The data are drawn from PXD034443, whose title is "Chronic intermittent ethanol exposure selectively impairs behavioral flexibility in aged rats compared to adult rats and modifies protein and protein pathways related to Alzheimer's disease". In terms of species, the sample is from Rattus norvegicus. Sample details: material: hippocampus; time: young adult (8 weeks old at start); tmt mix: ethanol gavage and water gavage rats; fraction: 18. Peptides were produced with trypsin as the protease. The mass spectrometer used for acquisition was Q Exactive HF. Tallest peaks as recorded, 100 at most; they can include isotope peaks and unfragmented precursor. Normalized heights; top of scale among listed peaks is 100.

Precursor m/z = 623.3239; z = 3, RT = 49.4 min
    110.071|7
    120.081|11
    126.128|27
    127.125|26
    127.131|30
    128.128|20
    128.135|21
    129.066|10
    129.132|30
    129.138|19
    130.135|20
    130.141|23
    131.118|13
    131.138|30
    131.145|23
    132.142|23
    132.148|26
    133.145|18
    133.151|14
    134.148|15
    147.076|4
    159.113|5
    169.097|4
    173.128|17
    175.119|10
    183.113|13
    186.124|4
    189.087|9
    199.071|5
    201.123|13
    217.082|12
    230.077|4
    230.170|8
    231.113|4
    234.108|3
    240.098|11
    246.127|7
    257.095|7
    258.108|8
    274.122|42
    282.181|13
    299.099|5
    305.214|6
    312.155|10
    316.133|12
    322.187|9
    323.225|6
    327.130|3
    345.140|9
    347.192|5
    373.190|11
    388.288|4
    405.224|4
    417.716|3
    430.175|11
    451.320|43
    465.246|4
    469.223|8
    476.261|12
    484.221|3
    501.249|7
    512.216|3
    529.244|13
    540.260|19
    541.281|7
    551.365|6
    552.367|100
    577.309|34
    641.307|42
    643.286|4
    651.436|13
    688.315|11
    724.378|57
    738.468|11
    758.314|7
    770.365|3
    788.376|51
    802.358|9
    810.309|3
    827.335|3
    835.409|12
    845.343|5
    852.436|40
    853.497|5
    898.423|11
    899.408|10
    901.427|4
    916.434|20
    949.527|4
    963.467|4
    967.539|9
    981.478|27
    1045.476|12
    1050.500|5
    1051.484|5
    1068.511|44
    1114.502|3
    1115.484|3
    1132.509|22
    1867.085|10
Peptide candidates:
1. LC[Carbamidomethyl]VPAM[Oxidation]NVNDSVTK[TMTpro] [98%]
Modified residues: carbamidomethylation on C2, oxidation on M6 and a TMTpro tag on K14
Molecular formula: C72[13C]7H135N19[15N]2O26S2
Error: -0.3 ppm
Explained intensity: 48%
Cleavages seen: 11 of 13
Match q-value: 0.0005
Fragment matches:
| m/z | ion |
|---|---|
| 552.367 | y2 |
| 451.320 | y1 |
| 274.122 | b2 |
| 131.138 | reporter |
| 127.131 | reporter |
| 129.132 | reporter |
| 126.128 | reporter |
| 127.125 | reporter |
| 132.148 | reporter |
| 130.141 | reporter |
| 132.142 | reporter |
| 131.145 | reporter |
| 128.135 | reporter |
| 128.128 | reporter |
| 130.135 | reporter |
| 129.138 | reporter |
| 133.145 | reporter |
| 134.148 | reporter |
| 133.151 | reporter |
| 651.436 | y3 |
| 529.244 | internal PAM[Oxidation]NV |
| 316.133 | internal PAM[Oxidation] |
| 688.315 | b6 |
| 373.190 | b3 |
| 738.468 | y4 |
| 430.175 | internal PAM[Oxidation]N |
| 967.539 | y6 |
| 802.358 | b7 |
| 541.281 | b5 |
| 246.127 | a2 |
| 305.214 | tag ion |
| 853.497 | y5 |
| 643.286 | internal PAM[Oxidation]NVN |
| 901.427 | b8 |
| 949.527 | y6-H2O |